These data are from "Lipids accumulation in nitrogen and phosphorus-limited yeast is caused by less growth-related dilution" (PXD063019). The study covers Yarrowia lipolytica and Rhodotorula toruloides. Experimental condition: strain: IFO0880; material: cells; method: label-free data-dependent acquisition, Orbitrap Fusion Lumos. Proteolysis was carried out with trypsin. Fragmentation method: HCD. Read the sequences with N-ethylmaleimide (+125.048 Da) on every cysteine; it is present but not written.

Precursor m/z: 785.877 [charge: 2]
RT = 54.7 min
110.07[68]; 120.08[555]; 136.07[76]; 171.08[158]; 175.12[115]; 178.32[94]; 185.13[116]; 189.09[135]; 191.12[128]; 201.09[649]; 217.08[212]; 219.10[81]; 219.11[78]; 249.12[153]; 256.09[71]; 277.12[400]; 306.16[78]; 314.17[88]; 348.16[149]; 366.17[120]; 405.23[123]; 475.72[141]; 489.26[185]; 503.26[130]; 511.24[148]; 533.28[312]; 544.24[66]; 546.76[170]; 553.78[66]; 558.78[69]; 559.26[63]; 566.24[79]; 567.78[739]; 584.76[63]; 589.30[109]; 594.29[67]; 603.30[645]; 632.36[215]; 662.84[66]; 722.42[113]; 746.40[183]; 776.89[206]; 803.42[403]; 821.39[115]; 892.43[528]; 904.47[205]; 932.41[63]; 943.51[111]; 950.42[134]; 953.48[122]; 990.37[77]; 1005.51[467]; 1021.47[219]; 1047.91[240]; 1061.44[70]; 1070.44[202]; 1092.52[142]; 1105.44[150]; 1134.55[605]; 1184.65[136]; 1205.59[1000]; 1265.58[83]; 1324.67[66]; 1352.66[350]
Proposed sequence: LAAQQHDGALEAFEA (confidence 99%)
PTMs: none; Theoretical neutral mass: 1569.7423 Da; Cleavages seen: 7 of 14; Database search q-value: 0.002; Order not shown by the fragments: L1-A2, A3-G8, E14-A15
Labelled peaks:
110.07[68] <immonium H>; 120.08[555] <immonium F>; 136.07[76] <?>; 171.08[158] <?>; 175.12[115] <?>; 178.32[94] <?>; 185.13[116] <b2>; 189.09[135] <?>; 191.12[128] <internal AF-CO>; 201.09[649] <y2-H2O>; 217.08[212] <?>; 219.10[81] <y2>; 219.11[78] <internal AF>; 249.12[153] <internal FE-CO>; 256.09[71] <?>; 277.12[400] <internal FE>; 306.16[78] <?>; 314.17[88] <internal ALE>; 348.16[149] <y3-H2O>; 366.17[120] <y3>; 405.23[123] <?>; 475.72[141] <?>; 489.26[185] <?>; 503.26[130] <b10^2>; 511.24[148] <?>; 533.28[312] <?>; 544.24[66] <?>; 546.76[170] <?>; 553.78[66] <?>; 558.78[69] <b11-H2O^2>; 559.26[63] <b11-NH3^2>; 566.24[79] <y5>; 567.78[739] <b11^2>; 584.76[63] <?>; 589.30[109] <?>; 594.29[67] <b12-H2O^2>; 603.30[645] <b12^2>; 632.36[215] <?>; 662.84[66] <?>; 722.42[113] <?>; 746.40[183] <?>; 776.89[206] <?>; 803.42[403] <?>; 821.39[115] <b8>; 892.43[528] <b9>; 904.47[205] <?>; 932.41[63] <?>; 943.51[111] <?>; 950.42[134] <?>; 953.48[122] <?>; 990.37[77] <?>; 1005.51[467] <b10>; 1021.47[219] <?>; 1047.91[240] <?>; 1061.44[70] <?>; 1070.44[202] <?>; 1092.52[142] <?>; 1105.44[150] <?>; 1134.55[605] <b11>; 1184.65[136] <?>; 1205.59[1000] <b12>; 1265.58[83] <?>; 1324.67[66] <?>; 1352.66[350] <b13>